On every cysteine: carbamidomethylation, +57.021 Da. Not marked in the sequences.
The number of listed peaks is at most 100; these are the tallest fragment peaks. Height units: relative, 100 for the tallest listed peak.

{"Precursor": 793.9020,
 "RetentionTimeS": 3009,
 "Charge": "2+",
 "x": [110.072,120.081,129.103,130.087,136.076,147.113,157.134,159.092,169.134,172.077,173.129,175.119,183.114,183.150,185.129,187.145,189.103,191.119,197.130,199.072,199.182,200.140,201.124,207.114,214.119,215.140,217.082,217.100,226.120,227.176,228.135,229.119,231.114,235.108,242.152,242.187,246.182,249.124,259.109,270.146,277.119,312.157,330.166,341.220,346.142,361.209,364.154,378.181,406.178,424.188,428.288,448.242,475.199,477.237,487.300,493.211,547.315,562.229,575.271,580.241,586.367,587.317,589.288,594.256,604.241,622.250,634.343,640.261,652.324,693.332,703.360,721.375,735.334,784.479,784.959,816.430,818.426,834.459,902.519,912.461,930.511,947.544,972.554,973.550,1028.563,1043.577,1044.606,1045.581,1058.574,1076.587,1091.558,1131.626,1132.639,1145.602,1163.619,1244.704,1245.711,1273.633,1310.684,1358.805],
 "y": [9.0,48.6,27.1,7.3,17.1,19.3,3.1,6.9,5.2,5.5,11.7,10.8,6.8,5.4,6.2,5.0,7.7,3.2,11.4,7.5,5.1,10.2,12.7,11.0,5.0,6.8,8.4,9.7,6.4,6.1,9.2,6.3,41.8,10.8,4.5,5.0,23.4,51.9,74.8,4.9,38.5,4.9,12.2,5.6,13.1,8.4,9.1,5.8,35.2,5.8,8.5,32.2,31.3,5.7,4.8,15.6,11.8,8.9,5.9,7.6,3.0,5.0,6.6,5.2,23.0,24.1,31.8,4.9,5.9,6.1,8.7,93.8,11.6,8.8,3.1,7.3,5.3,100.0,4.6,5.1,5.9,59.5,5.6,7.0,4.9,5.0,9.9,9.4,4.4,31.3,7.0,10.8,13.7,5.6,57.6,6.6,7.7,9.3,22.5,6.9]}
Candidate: [+42.0106]-SFFSEIISSVSDVK
Assignment confidence: 99%
Other possibilities: none in contention
Modified residues: acetylation on the N-terminus | Elemental formula: C72H111N15O25 | Calculated mass: 1585.7876 Da | Precursor mass error: +1.2 ppm | Bonds covered: 12 of 13 | Protein match: Serine/threonine-protein phosphatase 2A 55 kDa regulatory subunit B gamma isoform (PPP2R2C, Q9Y2T4) | Protein positions: 275-288 | Species: Homo sapiens | Observed mass: 1585.789 Da | Residues whose order the peaks leave open: S1-F2
Ion assignments: imm. F 120.08; y1-H2O 129.10; y1-NH3 130.09; y1 147.11; internal IS-CO 173.13; internal IS-H2O 183.11; internal SE-H2O 199.07; internal II-CO 199.18; internal IS 201.12; internal FS-CO 207.11; internal SE 217.08; internal II 227.18; internal FS 235.11; y2 246.18; a2 249.12; b2-H2O 259.11; b2 277.12; internal SEI-H2O 312.16; internal SEI 330.17; internal FSE-H2O 346.14; y3 361.21; internal FSE 364.15; b3-H2O 406.18; b3 424.19; y4 448.24; internal FSEI 477.24; b4-H2O 493.21; y5 547.32; b5-H2O 622.25; y6 634.34; b5 640.26; y7-H2O 703.36; y7 721.38; b6-H2O 735.33; y8 834.46; y9-NH3 930.51; y9 947.54; y10-H2O 1058.57; y10 1076.59; y11-H2O 1145.60; y11 1163.62; y12 1310.68

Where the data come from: The sample was prepared from Homo sapiens. Protein cleavage by trypsin. Acquired with HCD fragmentation.